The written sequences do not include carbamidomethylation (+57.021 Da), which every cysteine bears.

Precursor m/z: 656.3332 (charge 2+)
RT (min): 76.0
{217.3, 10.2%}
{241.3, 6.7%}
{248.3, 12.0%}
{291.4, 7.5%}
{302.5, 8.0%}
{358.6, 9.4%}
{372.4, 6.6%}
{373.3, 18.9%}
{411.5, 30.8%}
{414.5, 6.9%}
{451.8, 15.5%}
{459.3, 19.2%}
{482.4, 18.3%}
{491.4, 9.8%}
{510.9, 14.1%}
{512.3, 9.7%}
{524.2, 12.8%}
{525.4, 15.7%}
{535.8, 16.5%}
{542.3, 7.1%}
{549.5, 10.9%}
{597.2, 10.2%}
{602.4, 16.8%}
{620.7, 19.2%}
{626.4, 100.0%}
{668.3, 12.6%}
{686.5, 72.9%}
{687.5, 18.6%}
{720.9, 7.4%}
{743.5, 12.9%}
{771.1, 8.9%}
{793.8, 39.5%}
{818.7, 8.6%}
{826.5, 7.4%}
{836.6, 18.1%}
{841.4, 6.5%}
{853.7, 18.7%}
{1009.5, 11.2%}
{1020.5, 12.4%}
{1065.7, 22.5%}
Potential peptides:
1. (pyro)-QLFSNLGSAYTK 99%
PTMs: cyclisation to pyroglutamate on the N-terminus; Formula: C60H90N14O19; Theoretical neutral mass: 1310.6507 Da; Bonds covered: 7 of 11; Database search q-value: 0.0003; Order not fixed by the main ion series: Q1-F3, N5-L6, T11-K12
Peak labels: 626.4 = y6+; 686.5 = b6+; 411.5 = y3+; 459.3 = b4+; 853.7 = y8+; 687.5 = b6+ iso1; 482.4 = y4+; 836.6 = y8-NH3+; 743.5 = b7+; 248.3 = y2+; 372.4 = b3+

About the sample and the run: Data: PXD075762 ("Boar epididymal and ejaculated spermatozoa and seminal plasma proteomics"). Sample: Sus scrofa domesticus. The enzyme used for digestion was trypsin. Spectra were recorded on LTQ Orbitrap Velos using CID fragmentation. Fragment masses are of low resolution, good to about 0.5 m/z.